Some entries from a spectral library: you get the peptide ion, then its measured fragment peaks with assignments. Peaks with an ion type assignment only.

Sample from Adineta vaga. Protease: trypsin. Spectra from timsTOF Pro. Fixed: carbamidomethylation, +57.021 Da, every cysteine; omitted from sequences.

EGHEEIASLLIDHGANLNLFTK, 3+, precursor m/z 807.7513
248.159 11 y2
314.170 4 int. EIA
324.130 19 b3
395.230 5 y3
425.177 5 a4
453.177 11 b4
508.314 5 y4
540.275 4 b10++
557.808 17 y10++
582.216 30 b5
615.315 4 y11++
615.820 5 y11++ iso1
671.860 6 y12++
677.287 8 b6-H2O
695.302 14 b6
722.858 11 b13++
745.732 37 y20+++
764.735 10 y21+++
766.341 17 b7
801.750 62 precursor-H2O+++
802.084 100 precursor-NH3+++
835.355 4 b8-H2O
843.907 6 b16++
863.984 6 y16++
900.449 4 b17++
920.517 12 y8
938.458 4 a9
957.469 10 b18++
966.452 6 b9
977.541 23 y9
985.042 11 y18++
985.541 22 y18++ iso1
1014.012 4 b19++
1049.558 25 y19++
1079.540 6 b10
1114.599 11 y10
1229.624 9 y11
P(correct): 0.99

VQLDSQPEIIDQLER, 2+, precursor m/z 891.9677
228.135 5 b2
304.161 7 y2
331.124 4 int. DSQ
341.218 10 b3
357.179 5 int. QLD
417.248 6 y3
444.210 7 int. QLDS
456.244 30 b4
525.268 5 b5-H2O
543.279 26 b5
545.304 11 y4
643.342 9 a6
653.325 27 b6-H2O
655.831 8 y11-NH3++
660.331 37 y5
671.336 65 b6
773.415 24 y6
778.399 22 y13++
833.925 5 y14-NH3++
882.958 5 precursor-H2O++
883.464 8 precursor-NH3++
886.489 10 y7
897.436 7 b8
1010.512 6 b9
1011.516 6 b9 iso1
1015.529 5 y8
1112.593 100 y9
1240.649 4 y10
1327.683 10 y11
1442.714 11 y12
1555.801 6 y13
1556.800 11 y13 iso1
P(correct): 0.99

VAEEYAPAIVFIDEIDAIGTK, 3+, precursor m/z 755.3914
305.185 20 y3
376.186 6 int. FID
418.267 12 y4
429.194 10 b4
472.739 13 y9-NH3++
489.308 12 y5
528.317 9 int. PAIVF
574.252 6 b5-H2O
592.262 11 b5
604.330 45 y6
611.321 25 y11++
652.351 10 y12-NH3++
663.300 54 b6
699.405 8 y7-H2O
717.391 6 y13++
717.412 14 y7
831.391 57 b8
836.966 6 y16++
846.450 51 y8
944.474 83 b9
961.480 100 y9
1043.537 46 b10
1074.567 54 y10
1221.631 29 y11
P(correct): 0.99

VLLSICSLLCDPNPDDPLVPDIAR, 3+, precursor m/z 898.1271
326.171 2 int. DPL
326.246 3 b3
327.132 2 int. DPN
328.115 7 int. PDD
359.241 3 y3
395.268 6 b4-H2O
413.278 8 b4
440.767 11 y8++
487.159 5 int. CDPN
498.368 2 a5
508.350 12 b5-H2O
526.362 5 b5
538.253 7 int. PDDPL
539.211 8 int. PNPDD
571.321 100 y5
604.321 49 y11++
637.317 9 int. PDDPLV
668.386 4 b6-H2O
670.391 15 y6
686.393 8 b6
709.871 24 y13++
755.414 7 b7-H2O
767.384 8 y14++
773.423 8 b7
783.479 5 y7
847.394 4 y15++
847.903 5 y15++ iso1
868.497 10 b8-H2O
880.525 38 y8
886.510 13 b8
903.941 5 y16++
904.442 7 y16++ iso1
981.582 6 b9-H2O
995.553 10 y9
999.593 12 b9
1084.012 3 y19++
1110.577 5 y10
1159.618 4 b10
1207.633 15 y11
1274.643 9 b11
1485.745 4 b13
P(correct): 0.99

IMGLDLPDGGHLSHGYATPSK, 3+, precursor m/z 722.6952
217.137 11 a2
245.131 7 b2
286.140 5 int. GLD
302.155 11 b3
313.188 2 y3-H2O
331.199 20 y3
387.245 10 a4
399.227 5 int. GLDL
415.239 3 b4
417.181 7 int. MGLD
432.247 7 y4
464.189 2 int. PDGGH
502.269 6 a5
503.281 8 y5
512.254 6 b5-H2O
530.265 17 b5
577.273 3 int. PDGGHL
599.304 2 y11++
615.356 9 a6
643.350 6 b6
656.327 15 y13++
666.344 2 y6
685.001 13 y20+++
713.841 6 y14++
716.692 2 precursor-H2O+++
753.364 9 y15-H2O++
762.368 100 y15++
818.909 27 y16++
860.428 8 y8
867.420 3 y17-H2O++
867.917 5 b17++
876.422 38 y17++
932.964 10 y18++
947.461 9 y9
952.466 7 y19-H2O++
961.476 84 y19++
1017.989 3 y20-H2O++
1026.997 20 y20++
1060.537 3 y10
P(correct): 0.99